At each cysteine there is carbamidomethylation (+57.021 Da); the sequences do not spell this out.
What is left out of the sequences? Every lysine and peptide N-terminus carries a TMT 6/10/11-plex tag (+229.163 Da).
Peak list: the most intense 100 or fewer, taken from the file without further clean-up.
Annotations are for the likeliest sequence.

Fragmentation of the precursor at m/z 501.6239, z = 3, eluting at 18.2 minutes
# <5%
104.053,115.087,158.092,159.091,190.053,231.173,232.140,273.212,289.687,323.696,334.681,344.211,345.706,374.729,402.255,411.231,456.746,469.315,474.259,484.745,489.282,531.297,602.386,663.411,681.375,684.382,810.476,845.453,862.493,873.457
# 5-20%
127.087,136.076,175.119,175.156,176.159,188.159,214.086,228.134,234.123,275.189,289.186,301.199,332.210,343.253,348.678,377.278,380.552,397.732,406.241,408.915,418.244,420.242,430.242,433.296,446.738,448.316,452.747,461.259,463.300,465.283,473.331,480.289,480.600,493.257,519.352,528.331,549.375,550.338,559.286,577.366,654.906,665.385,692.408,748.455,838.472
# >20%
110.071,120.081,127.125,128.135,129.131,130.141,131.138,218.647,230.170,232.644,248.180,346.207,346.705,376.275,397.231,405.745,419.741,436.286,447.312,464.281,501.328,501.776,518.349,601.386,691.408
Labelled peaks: 376.275: y1, 447.312: y2, 518.349: y3, 665.385: y4, 464.281: b2, 232.644: b2²⁺, 577.366: b3, 289.186: b3²⁺, 691.408: b4, 346.207: b4²⁺, 838.472: b5, 419.741: b5²⁺, 493.257: b6²⁺, 601.386: y4-CH4SO, 748.455: y5-CH4SO, 862.493: y6-CH4SO, 411.231: b5-NH3²⁺, 484.745: b6-NH3²⁺, 436.286: a2, 549.375: a3, 663.411: a4, 810.476: a5, 480.289: precursor-CH4SO³⁺, 228.134: int IN, 104.053: M immonium, 110.071: H immonium, 120.081: F immonium, 230.170: cleaved tag, 127.125: tag reporter, 128.135: tag reporter, 129.131: tag reporter, 130.141: tag reporter, 131.138: tag reporter, 231.173: cleaved tag+i, 289.687: b3²⁺+i, 377.278: y1+i, 420.242: b5²⁺+i, 448.316: y2+i, 465.283: b2+i, 519.352: y3+i, 602.386: y4-CH4SO+i, 692.408: b4+i
Rank 1: PHINFM(ox)AAK [0.99]
PTMs: oxidation on M6
Chemical formula: C63[13C]8H113N15[15N]2O16S
Precursor mass error: +1.2 ppm
Share of listed intensity explained: 70%
Protein match: Insulin-degrading enzyme (IDE, A0A8V0ZI42)
Measured neutral mass: 1501.850 Da

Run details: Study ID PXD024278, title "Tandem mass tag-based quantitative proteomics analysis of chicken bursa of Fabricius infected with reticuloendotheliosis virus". Sample: Gallus gallus. Conditions of this sample: strain: specific-pathogen-free chicken; material: bursa of Fabricius; fraction: 5. Enzyme used for proteolysis: trypsin. Instrument: Q Exactive Plus, HCD.